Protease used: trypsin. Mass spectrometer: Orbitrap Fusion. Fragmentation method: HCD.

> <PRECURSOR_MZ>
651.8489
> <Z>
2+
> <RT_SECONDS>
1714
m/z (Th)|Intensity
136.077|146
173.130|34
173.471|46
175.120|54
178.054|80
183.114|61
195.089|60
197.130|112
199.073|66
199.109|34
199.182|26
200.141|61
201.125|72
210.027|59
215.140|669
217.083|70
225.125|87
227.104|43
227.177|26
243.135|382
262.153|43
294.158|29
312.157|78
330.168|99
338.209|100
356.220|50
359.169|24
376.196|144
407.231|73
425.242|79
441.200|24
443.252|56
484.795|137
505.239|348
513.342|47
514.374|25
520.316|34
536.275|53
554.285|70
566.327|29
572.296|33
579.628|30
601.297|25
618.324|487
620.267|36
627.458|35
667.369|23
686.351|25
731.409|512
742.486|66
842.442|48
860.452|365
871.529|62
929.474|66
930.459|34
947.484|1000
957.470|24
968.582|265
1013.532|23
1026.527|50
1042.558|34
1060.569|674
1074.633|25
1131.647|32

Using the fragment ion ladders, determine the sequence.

With a charge of 2+, the precursor at m/z 651.8489 amounts to 1301.683 Da as a neutral molecule.

For the y series, read from the C-terminus and start from water plus a proton (19.018):
y1 175.120: +156.102 = R
y2 262.153: +87.033 = S
y3 376.196: +114.043 = N
y4 505.239: +129.043 = E
y5 618.324: +113.085 = L/I
y6 731.409: +113.085 = L/I
y7 860.452: +129.043 = E
y8 947.484: +87.032 = S
y9 1060.569: +113.085 = L/I
Last y ion to whole peptide (MH+): 242.12 = possibly E + L/I, or K + N

In the b series, reading runs from the N-terminus and begins at a proton (1.007):
b2 243.135: +242.128 = possibly E + L/I, or K + N
b3 356.220: +113.085 = L/I
b4 443.252: +87.032 = S
b5 572.296: +129.044 = E

These singly charged ions give only part of the sequence: [242.128]LSELLENSR. Read L as L or I.

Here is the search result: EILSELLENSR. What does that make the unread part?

242.128 = EI (calculated 242.127)
Calculated mass 1301.683 Da; observed 1301.683 Da.

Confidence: 0.99
Assignments: int. LS-CO (173.130), y1 (175.120), int. LS-H2O (183.114), int. SE-H2O (199.073), int. IL-CO (199.182), int. LS (201.125), a2 (215.140), int. SE (217.083), b2-H2O (225.125), int. IL (227.177), b2 (243.135), y2 (262.153), int. LSE-H2O (312.157), int. LSE (330.168), b3-H2O (338.209), b3 (356.220), y3-NH3 (359.169), y3 (376.196), b4-H2O (425.242), b4 (443.252), y4 (505.239), b5-H2O (554.285), b5 (572.296), y5-NH3 (601.297), y5 (618.324), b6-H2O (667.369), y6 (731.409), y7-H2O (842.442), y7 (860.452), y8-H2O (929.474), y8-NH3 (930.459), y8 (947.484), y9-H2O (1042.558), y9 (1060.569)